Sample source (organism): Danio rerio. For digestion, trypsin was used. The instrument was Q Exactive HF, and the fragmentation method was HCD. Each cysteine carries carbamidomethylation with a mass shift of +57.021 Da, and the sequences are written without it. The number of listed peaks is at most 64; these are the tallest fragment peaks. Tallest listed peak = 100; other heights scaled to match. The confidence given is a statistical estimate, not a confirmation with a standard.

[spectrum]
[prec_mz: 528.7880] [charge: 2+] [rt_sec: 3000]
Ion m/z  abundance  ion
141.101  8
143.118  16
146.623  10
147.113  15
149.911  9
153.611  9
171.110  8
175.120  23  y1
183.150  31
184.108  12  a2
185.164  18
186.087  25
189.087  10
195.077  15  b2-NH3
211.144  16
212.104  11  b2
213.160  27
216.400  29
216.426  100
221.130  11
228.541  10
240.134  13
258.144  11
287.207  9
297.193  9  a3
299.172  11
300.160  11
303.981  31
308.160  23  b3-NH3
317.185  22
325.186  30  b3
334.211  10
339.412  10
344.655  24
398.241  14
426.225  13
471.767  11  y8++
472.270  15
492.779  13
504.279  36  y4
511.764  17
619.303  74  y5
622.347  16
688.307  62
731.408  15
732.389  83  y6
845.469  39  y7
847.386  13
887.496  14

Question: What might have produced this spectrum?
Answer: NPLIDTVER
Confidence in the match: near certain
Other contenders: none found

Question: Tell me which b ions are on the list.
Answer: b2 and b3.